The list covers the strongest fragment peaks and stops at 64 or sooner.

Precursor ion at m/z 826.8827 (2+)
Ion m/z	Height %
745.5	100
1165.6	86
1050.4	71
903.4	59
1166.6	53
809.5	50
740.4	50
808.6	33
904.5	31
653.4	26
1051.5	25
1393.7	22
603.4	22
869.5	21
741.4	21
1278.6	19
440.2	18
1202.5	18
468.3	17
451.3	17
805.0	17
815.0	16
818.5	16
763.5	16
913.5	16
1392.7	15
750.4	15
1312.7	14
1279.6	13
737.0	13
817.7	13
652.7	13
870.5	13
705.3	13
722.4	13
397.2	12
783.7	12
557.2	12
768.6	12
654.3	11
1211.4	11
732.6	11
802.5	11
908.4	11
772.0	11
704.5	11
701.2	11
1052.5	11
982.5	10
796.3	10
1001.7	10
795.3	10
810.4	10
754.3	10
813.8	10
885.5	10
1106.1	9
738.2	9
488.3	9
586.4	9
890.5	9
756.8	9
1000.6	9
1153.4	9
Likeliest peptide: YPNLDFYSSDYLR (confident, 99%)
Calculated monoisotopic mass: 1651.7518 Da
Precursor mass error: -0.6 ppm
Share of listed intensity explained: 56%
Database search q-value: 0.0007
Neutral mass: 1651.751 Da
Stretches of unproven order: S9-D10, Y11-R13
Ions assigned: y12 2+ 745.5; y9 1165.6; y8 1050.4; y7 903.4; y9 isotope 1166.6; y6 740.4; y7 isotope 904.5; y5 653.4; y8 isotope 1051.5; b5 603.4; y6 isotope 741.4; y10 1278.6; b10 1202.5; y3 451.3; b7 913.5; y11 1392.7; b6 750.4; y10 isotope 1279.6; y6-H2O or a6 722.4; y5 isotope 654.3; b8-H2O 982.5; b4 488.3; b5-NH3 586.4

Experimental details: Enzymatic digestion was performed using trypsin. MS/MS on LTQ Orbitrap Velos, fragmentation by CID. Low-resolution MS/MS; allow 0.5 m/z on fragment masses.